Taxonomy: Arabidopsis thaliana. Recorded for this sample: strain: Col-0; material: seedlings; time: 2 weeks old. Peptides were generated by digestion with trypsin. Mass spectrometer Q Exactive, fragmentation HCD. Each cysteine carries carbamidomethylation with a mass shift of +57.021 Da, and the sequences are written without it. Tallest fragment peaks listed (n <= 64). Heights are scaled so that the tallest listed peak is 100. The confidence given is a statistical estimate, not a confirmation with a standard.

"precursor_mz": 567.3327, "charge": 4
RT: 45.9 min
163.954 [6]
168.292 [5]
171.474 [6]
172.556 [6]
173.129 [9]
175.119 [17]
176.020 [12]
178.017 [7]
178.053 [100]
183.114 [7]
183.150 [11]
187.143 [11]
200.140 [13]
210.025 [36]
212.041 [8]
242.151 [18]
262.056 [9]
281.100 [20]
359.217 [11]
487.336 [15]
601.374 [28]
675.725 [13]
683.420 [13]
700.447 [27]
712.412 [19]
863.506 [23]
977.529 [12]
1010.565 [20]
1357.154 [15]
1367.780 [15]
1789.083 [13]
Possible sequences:
#1 IQVSNTKKPLFFYVNLAKR, fairly high
Elemental formula: C107H172N28O26 | Error: +0.9 ppm | Share of listed intensity explained: 36% | Cleavages seen: 8 of 18 | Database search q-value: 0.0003
Peak assignments:
  175.119 y1 +R
  487.336 y4 +LAK
  601.374 y5 +N
  700.447 y6 +V
  863.506 y7 +Y
  1010.565 y8 +F
  1367.780 y11 +PLF
  675.725 y17 3+
  242.151 b2 +IQ
  683.420 y6-NH3